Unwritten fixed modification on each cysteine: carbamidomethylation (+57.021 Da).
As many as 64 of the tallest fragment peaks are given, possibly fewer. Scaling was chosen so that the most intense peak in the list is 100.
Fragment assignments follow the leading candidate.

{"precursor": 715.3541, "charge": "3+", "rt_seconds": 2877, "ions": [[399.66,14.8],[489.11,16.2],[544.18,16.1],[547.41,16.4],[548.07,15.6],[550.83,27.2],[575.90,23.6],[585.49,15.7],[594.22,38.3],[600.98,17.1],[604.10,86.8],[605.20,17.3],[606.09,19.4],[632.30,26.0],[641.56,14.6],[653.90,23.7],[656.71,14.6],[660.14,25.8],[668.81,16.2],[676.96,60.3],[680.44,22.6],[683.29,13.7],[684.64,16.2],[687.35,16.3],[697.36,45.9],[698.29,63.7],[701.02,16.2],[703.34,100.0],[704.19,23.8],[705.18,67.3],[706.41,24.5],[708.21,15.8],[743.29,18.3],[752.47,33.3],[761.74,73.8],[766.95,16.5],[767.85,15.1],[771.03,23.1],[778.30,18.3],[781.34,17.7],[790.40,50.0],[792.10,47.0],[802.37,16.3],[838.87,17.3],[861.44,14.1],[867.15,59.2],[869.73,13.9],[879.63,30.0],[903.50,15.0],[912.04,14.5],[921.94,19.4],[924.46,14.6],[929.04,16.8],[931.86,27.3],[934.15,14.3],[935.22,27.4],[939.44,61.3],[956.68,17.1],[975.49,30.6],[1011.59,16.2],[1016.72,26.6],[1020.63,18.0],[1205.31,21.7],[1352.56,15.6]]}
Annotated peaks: 604.10 [y6+], 705.18 [y7+ +T], 792.10 [y8+ +S], 939.44 [y9+ +F], 869.73 [y18++], 934.15 [y19++ +Q], 606.09 [b5+], 778.30 [b7+ +AT], 1205.31 [b12+], 1352.56 [b13+ +F], 676.96 [b13++], 771.03 [b15++ +ST], 956.68 [b19++], 660.14 [b6-NH3+], 594.22 [b12-H2O++], 761.74 [b15-H2O++], 790.40 [b16-H2O++], 838.87 [b17-H2O++], 605.20 [y6+ isotope]
Interpretation: NYQSLATGLASVFSTGPM[Oxidation]AGR
Confidence: confident, 99%
Elemental formula: C92H146N26O31S | Monoisotopic mass: 2143.0368 Da | Share of listed intensity explained: 39% | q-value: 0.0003 | Protein: Tetratricopeptide TPR_2 repeat protein (Amuc_0025, B2UL83) | Observed mass: 2143.040 Da | Order taken from the database: N1-Y2, S4-L5, A6-T7, G8-V12, G16-A19, G20-R21

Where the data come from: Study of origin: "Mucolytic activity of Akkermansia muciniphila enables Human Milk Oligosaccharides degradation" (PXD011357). Sampled organism(s): Akkermansia muciniphila ATCC BAA-835. The sample: strain: Muc T (ATCC BAA-835); material: cells; genotype: wild type; medium: basal medium with 0.5% purified mucin; time: 15 h. Peptides were produced with trypsin as the protease. How were the spectra acquired? On LTQ Orbitrap, using CID. MS2 resolution: low (0.5 m/z tolerance).